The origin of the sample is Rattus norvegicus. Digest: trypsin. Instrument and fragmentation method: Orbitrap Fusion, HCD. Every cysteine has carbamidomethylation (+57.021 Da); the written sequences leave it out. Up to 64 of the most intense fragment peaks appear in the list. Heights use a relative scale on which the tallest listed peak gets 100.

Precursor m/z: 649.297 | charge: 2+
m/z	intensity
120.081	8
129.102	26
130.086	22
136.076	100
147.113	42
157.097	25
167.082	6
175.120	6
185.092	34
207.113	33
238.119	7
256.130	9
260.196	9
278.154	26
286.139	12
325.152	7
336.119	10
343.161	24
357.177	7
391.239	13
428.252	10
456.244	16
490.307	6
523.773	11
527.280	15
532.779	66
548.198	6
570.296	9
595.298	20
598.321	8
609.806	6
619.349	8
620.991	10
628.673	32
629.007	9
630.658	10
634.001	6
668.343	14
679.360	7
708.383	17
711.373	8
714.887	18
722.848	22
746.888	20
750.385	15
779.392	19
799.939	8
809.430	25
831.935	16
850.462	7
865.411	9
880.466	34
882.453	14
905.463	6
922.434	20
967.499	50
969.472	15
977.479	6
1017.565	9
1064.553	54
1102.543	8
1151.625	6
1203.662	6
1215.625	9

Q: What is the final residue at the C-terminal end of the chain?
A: It is lysine (K).

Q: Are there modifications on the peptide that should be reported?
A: Yes. Present: cyclisation to pyroglutamate on the N-terminus.

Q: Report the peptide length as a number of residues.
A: A total of 11 residues.

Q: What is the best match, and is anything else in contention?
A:
1) [Gln->pyro-Glu]-QTYGDMEVMLK (99%)

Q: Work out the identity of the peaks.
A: 147.113 is y1; 260.196 is y2; 391.239 is y3; 490.307 is y4; 619.349 is y5; 750.385 is y6; 865.411 is y7; 922.434 is y8; 548.198 is b5; 129.102 is y1-H2O; 130.086 is y1-NH3; 185.092 is a2; 336.119 is internal YGD; 136.076 is Y immonium

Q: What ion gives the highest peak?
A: Peak at m/z 136.076, assigned Y immonium: the immonium ion of tyrosine.